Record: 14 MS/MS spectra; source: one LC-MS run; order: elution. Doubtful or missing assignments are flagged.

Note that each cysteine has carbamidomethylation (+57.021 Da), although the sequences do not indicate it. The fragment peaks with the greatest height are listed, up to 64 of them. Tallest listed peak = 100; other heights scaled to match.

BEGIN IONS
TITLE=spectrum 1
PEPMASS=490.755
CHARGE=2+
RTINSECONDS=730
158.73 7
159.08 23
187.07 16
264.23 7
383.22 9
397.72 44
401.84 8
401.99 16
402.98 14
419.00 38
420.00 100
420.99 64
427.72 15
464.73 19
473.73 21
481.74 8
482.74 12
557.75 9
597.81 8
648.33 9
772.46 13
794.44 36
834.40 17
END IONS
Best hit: unassigned

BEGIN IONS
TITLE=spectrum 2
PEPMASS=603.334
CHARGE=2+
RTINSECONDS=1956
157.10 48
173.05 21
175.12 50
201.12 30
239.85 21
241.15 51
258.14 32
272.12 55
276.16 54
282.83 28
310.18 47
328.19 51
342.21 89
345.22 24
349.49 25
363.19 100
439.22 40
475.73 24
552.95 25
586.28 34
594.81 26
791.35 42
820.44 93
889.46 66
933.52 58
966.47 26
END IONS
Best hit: unknown

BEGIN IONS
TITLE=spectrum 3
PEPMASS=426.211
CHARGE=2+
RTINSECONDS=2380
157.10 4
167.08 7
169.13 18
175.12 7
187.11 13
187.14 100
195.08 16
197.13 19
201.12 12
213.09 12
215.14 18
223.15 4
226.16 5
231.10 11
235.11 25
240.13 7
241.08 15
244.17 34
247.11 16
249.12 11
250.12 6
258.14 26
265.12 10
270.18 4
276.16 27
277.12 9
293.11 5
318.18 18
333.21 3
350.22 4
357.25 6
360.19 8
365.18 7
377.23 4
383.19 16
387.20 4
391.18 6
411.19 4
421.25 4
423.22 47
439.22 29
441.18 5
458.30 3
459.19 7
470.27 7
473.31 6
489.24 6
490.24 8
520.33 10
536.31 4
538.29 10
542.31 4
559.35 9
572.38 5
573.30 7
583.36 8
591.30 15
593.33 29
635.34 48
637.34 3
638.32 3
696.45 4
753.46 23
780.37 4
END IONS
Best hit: EEGIFEK
Match confidence: 0.80
Alternative assignments: another sequence or form, probability 0.20
Fragment matches: 231.10 (a2), 241.08 (b2-H2O), 258.14 (y2-H2O), 276.16 (y2), 411.19 (b4-H2O), 423.22 (y3), 536.31 (y4), 593.33 (y5)
Apparently also in the isolation window: VGLLHVSK, 2+, precursor 426.77. Ions: 157.10 (b2), 270.18 (b3), 333.21 (y3), 470.27 (y4), 520.33 (b5), 583.36 (y5), 753.46 (y7)

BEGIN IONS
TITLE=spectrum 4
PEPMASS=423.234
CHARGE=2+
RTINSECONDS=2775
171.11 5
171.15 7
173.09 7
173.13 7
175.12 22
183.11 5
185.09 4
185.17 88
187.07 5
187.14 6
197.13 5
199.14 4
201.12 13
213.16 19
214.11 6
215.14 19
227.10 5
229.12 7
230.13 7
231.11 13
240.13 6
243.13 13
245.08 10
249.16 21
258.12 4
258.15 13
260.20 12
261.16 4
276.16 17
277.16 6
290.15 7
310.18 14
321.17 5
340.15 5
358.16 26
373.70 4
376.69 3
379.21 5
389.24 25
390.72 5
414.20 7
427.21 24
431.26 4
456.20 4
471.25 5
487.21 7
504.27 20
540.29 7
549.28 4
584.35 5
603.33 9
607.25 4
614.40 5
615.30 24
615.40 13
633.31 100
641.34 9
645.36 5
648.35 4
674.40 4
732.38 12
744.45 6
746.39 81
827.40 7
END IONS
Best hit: VLEDLEK
Match confidence: 0.55
Alternative assignments: VIEDIEK, probability 0.30; another sequence or form, probability 0.15
Fragment matches (first sequence): 185.17 (a2), 201.12 (int. DL-CO), 213.16 (b2), 215.14 (int. LE-CO), 229.12 (int. DL), 243.13 (int. LE), 245.08 (int. ED), 258.15 (y2-H2O), 276.16 (y2), 340.15 (int. LED-H2O), 358.16 (int. LED), 373.70 (y6(2+)), 389.24 (y3), 471.25 (int. LEDL), 487.21 (int. EDLE), 504.27 (y4), 615.30 (y5-H2O), 633.31 (y5), 746.39 (y6)

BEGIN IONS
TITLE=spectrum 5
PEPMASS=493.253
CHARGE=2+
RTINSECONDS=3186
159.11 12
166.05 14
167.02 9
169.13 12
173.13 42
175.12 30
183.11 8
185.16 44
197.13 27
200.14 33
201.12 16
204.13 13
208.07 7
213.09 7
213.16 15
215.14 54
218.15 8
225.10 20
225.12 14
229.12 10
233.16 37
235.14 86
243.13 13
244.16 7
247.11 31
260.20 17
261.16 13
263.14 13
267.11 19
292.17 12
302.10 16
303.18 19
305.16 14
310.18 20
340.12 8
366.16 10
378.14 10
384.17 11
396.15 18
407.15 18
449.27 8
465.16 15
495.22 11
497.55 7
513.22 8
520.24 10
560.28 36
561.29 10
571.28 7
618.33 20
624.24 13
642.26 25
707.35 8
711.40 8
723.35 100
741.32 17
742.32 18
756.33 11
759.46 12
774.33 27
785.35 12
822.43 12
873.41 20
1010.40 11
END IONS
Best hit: YVYENIGK
Match confidence: 0.30
Alternative assignments: another sequence or form, probability 0.70
Fragment matches: 204.13 (y2), 235.14 (a2), 263.14 (b2), 723.35 (y6), 822.43 (y7)

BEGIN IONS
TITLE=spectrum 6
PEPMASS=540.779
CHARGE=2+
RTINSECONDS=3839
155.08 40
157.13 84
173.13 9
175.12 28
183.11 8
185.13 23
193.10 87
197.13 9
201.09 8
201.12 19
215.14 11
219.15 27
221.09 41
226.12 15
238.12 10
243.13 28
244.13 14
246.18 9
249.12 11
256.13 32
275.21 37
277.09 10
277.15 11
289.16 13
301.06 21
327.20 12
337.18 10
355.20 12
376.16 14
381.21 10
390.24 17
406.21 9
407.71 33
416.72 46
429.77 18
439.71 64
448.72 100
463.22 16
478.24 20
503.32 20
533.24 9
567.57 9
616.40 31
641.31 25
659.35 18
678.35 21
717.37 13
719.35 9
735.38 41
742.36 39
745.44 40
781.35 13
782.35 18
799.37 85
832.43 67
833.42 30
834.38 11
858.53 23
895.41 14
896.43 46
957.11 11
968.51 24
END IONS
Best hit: unassigned
Some peaks fit a peptide that may have been co-isolated: GYIEIIDKK, 2+, precursor 539.81. Ions: 221.09 (b2), 275.21 (y2), 390.24 (y3), 463.22 (b4), 503.32 (y4), 616.40 (y5), 745.44 (y6), 858.53 (y7)

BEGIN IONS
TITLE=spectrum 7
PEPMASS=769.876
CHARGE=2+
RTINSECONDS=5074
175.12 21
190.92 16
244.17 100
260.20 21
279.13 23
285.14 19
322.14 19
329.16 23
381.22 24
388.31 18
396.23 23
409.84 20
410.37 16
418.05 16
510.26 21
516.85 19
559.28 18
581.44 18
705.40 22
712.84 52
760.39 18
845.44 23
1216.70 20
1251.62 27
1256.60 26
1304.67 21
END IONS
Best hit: no reliable match

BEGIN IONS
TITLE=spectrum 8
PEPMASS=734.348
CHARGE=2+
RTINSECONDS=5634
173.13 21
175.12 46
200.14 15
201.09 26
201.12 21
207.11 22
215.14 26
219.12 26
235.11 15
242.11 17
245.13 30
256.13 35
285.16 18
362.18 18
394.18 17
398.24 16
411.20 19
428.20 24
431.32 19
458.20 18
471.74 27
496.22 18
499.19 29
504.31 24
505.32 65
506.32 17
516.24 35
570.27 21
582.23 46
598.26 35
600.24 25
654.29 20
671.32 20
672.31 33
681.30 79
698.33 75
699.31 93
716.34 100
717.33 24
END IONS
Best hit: no confident match

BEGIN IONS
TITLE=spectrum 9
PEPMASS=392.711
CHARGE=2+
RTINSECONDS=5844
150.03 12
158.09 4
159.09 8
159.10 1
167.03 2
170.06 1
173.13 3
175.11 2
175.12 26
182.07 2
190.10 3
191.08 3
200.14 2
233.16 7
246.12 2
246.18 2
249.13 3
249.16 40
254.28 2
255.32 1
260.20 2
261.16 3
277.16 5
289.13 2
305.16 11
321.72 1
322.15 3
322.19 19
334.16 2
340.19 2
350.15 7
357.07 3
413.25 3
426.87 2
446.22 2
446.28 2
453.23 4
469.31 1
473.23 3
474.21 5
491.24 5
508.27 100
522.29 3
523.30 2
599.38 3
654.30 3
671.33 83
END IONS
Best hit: unassigned

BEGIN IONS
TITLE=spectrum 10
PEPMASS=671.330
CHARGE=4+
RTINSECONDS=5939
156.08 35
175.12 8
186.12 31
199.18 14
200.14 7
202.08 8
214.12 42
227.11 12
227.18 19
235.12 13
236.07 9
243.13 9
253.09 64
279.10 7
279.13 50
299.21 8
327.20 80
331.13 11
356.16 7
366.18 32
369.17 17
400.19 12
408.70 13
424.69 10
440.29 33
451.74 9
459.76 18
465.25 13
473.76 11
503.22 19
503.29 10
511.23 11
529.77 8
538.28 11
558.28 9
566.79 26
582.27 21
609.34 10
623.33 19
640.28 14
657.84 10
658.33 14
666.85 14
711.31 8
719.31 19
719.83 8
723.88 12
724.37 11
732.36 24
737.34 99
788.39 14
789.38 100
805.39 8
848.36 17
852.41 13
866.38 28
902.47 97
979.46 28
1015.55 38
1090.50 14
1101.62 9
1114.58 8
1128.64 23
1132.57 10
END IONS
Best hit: not identified

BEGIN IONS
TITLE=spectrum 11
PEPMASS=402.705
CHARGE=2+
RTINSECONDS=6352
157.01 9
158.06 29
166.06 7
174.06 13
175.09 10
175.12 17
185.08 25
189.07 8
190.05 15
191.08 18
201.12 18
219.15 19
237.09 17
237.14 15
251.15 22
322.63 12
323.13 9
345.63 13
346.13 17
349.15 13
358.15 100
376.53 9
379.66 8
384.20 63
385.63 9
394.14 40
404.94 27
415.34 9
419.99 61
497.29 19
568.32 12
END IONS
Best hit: no reliable match

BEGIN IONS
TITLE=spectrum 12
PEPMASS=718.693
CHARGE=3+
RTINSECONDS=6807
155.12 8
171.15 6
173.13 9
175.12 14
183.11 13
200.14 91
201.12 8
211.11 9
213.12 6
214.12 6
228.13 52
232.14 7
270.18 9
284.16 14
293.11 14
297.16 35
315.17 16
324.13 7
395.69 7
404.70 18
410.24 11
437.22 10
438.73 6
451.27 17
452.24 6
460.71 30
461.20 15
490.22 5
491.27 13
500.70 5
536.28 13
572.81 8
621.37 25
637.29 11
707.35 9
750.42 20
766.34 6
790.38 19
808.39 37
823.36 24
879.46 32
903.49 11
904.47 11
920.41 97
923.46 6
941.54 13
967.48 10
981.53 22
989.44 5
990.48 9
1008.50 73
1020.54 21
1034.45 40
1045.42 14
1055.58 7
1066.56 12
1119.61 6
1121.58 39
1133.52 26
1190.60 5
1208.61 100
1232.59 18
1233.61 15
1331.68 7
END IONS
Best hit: unidentified
Some peaks fit a peptide that may have been co-isolated: GHELVGNTIVVNPGEFEEGR, 3+, precursor 718.36. Ions: 175.12 (y1), 232.14 (y2), 324.13 (b3), 437.22 (b4), 490.22 (y4), 536.28 (b5), 707.35 (b7), 766.34 (y6), 808.39 (b8), 823.36 (y7), 920.41 (y8), 1020.54 (b10), 1034.45 (y9), 1119.61 (b11), 1133.52 (y10), 1232.59 (y11)

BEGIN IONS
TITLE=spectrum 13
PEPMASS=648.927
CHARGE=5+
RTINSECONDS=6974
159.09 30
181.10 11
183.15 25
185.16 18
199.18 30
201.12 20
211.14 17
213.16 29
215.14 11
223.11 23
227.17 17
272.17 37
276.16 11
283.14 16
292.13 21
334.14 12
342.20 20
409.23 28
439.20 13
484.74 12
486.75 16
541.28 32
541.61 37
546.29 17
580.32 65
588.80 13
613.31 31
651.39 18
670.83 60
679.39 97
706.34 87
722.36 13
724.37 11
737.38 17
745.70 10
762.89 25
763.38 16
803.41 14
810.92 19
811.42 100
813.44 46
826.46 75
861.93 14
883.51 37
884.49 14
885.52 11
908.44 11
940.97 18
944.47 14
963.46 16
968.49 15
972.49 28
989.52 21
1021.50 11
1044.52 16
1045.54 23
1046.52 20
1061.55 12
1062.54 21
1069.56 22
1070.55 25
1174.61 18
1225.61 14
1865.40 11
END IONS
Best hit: no peptide assigned

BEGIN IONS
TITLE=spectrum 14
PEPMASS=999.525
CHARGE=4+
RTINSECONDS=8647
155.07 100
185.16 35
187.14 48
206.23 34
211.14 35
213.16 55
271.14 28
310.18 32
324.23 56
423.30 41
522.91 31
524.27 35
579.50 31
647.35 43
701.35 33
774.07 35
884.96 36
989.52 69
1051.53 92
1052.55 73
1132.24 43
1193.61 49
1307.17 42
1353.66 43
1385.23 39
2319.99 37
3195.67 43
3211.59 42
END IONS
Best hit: not identified

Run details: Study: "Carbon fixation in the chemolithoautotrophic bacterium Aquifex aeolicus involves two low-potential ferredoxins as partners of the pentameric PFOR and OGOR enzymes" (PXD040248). The sample analysed here came from Aquifex aeolicus. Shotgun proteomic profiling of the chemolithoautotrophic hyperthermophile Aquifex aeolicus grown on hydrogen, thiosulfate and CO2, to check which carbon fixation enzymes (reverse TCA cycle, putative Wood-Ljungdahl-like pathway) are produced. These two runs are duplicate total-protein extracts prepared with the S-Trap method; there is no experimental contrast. Recorded for this sample: strain: VF5; material: cells; medium: SME mineral medium with thiosulfate under H2/CO2; time: late exponential phase; extract: total protein extract (5% SDS), S-Trap digestion. For digestion, trypsin was used. Spectra were acquired by HCD fragmentation; the instrument was Q Exactive.